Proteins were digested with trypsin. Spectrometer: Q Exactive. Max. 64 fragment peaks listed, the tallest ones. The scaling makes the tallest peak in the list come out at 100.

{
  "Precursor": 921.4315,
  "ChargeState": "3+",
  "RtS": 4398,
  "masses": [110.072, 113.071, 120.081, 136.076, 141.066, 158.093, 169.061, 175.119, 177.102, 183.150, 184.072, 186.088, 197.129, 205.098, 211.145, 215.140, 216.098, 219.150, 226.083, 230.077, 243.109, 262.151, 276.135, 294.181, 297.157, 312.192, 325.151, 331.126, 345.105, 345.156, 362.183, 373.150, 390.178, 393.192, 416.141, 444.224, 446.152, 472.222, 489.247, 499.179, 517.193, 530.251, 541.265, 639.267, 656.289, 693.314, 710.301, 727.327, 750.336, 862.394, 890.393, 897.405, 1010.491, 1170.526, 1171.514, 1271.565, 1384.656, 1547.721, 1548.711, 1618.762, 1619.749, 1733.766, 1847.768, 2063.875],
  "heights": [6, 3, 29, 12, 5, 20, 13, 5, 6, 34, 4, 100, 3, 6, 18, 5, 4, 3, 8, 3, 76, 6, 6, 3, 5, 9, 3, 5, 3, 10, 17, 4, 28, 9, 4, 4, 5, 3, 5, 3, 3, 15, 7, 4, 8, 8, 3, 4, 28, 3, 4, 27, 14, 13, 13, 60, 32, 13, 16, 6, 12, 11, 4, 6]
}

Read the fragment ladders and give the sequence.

A precursor at m/z 921.4315 with charge 3+ means a neutral mass of 2761.273 Da.

y series (read from the C-terminus; start 19.018, water plus a proton):
y1 175.119: +156.101 = R
y2 262.151: +87.032 = S
y3 393.192: +131.041 = M
y4 530.251: +137.059 = H
y5 693.314: +163.063 = Y
y6 750.336: +57.022 = G
y7 897.405: +147.069 = F
y8 1010.491: +113.086 = L/I
y9 1170.526: +160.035 = C(+57.02)
y10 1271.565: +101.039 = T
y11 1384.656: +113.091 = L/I
y12 1547.721: +163.065 = Y
y13 1618.762: +71.041 = A
MH+ minus the last y ion: 1143.52 = an unassigned stretch

With a proton (1.007) as the starting point, the b ladder from the N-terminus reads:
b2 186.088: +185.081 = a gap, perhaps A + N, or G + Q
b3 243.109: +57.021 = G
b4 390.178: +147.069 = F
b5 489.247: +99.069 = V

Joining the ladders at b 489.247 and y 1618.762: 655.28 = an unassigned stretch

Together the steps give <185.081>GFV<655.28>AYLTC(cam)LFGYHMSR, with each open stretch written as its mass. I and L are not distinguished.

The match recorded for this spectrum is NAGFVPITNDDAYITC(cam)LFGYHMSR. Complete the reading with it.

Gap 185.081 -> NA (185.080)
Gap 655.28 -> PITNDD (655.281)
Calculated mass 2761.263 Da; observed 2761.273 Da.

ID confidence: confident, 99%
Fragment assignments:
  175.119 y(1)
  262.151 y(2)
  393.192 y(3)
  530.251 y(4)
  693.314 y(5)
  750.336 y(6)
  897.405 y(7)
  1010.491 y(8)
  1170.526 y(9)
  1271.565 y(10)
  1384.656 y(11)
  1547.721 y(12)
  1618.762 y(13)
  1733.766 y(14)
  186.088 b(2)
  243.109 b(3)
  390.178 b(4)
  489.247 b(5)
  169.061 b(2)-17
  226.083 b(3)-17
  373.150 b(4)-17
  472.222 b(5)-17
  158.093 a(2)
  362.183 a(4)
  177.102 int. GF-28
  183.150 int. PI-28
  197.129 int. VP
  205.098 int. GF
  211.145 int. PI
  215.140 int. IT
  216.098 int. TN
  230.077 int. ND
  276.135 int. AGF
  294.181 int. PIT-18
  312.192 int. PIT
  331.126 int. TND
  345.105 int. NDD
  416.141 int. NDDA
  446.152 int. TNDD
  541.265 int. PITND
  656.289 int. PITNDD
  110.072 immonium H
  120.081 immonium F
  136.076 immonium Y
  1548.711 y(12) iso1